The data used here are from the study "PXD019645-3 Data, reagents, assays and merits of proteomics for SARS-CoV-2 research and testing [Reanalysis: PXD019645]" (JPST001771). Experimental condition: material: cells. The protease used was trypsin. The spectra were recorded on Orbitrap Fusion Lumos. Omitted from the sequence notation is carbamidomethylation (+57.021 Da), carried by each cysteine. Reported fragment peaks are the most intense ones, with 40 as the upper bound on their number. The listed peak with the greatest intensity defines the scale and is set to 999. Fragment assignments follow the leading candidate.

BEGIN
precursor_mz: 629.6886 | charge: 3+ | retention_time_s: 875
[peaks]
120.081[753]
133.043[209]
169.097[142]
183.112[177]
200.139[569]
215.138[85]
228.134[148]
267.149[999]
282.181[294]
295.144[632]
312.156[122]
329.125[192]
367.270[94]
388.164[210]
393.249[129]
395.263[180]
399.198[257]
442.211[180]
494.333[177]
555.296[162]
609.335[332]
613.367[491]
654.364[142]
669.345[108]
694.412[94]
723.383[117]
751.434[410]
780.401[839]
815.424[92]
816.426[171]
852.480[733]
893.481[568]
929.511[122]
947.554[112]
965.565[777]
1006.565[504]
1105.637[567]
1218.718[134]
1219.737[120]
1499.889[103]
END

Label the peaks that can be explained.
{"133.043": "imm. C(cam)", "200.139": "a2", "228.134": "b2", "282.181": "int PAL", "329.125": "int CPA", "388.164": "b3", "395.263": "int PALI", "399.198": "y3", "442.211": "int LCPA", "494.333": "int PALIV", "609.335": "y5", "723.383": "y6", "780.401": "y7", "893.481": "y8", "1006.565": "y9", "1105.637": "y10", "1218.718": "y11", "1499.889": "y14"}

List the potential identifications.
NLCPALIVILGNPIHDK
Estimated probability: 0.99
Close rivals: none in contention

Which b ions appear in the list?
b2 and b3.